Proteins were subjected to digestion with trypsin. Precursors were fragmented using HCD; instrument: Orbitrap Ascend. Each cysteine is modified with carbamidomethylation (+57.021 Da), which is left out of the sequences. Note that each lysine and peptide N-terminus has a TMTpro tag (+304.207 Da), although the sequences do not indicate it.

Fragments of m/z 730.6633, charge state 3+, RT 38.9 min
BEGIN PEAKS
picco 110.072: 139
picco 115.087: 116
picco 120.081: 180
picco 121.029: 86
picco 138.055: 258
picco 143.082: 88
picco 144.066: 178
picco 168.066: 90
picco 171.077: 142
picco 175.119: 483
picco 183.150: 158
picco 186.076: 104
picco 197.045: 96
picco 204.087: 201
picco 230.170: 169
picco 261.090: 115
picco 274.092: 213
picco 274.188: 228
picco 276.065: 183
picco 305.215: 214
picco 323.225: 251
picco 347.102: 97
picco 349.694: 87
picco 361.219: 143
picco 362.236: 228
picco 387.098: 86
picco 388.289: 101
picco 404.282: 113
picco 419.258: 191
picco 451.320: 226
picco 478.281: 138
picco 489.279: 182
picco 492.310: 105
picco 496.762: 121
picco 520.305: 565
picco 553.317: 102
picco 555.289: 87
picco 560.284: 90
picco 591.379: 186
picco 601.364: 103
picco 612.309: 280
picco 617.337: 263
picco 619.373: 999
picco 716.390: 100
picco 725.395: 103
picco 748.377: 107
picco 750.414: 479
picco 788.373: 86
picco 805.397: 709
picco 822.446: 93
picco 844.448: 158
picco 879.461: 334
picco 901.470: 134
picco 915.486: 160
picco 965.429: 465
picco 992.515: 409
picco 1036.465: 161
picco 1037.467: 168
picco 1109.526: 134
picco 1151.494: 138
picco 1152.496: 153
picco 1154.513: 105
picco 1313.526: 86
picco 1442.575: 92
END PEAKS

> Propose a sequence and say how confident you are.
NTVMECDACGMQQSVR
Reliability: 99%
Alternatives: -

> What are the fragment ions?
| m/z | ion |
|---|---|
| 175.12 | y1 |
| 261.09 | internal-ME |
| 274.19 | y2 |
| 276.07 | internal-CD |
| 305.22 | tag ion |
| 347.10 | internal-CDA |
| 361.22 | y3 |
| 419.26 | b1 |
| 489.28 | y4 |
| 492.31 | a2 |
| 520.31 | b2 |
| 591.38 | a3 |
| 601.36 | b3-H2O |
| 617.34 | y5 |
| 619.37 | b3 |
| 748.38 | y6 |
| 750.41 | b4 |
| 788.37 | y7-NH3 |
| 805.40 | y7 |
| 879.46 | b5 |
| 965.43 | y8 |
| 1036.47 | y9 |
| 1037.47 | y9 iso1 |
| 1151.49 | y10 |
| 1152.50 | y10 iso1 |
| 1154.51 | b7 |

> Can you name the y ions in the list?
y1, y2, y3, y4, y5, y6, y7, y8, y9 and y10.

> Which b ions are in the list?
b1, b2, b3, b4, b5 and b7.

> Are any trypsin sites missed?
No, none.

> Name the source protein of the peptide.
Cartilage oligomeric matrix protein (COMP, P49747), residues 64 to 79.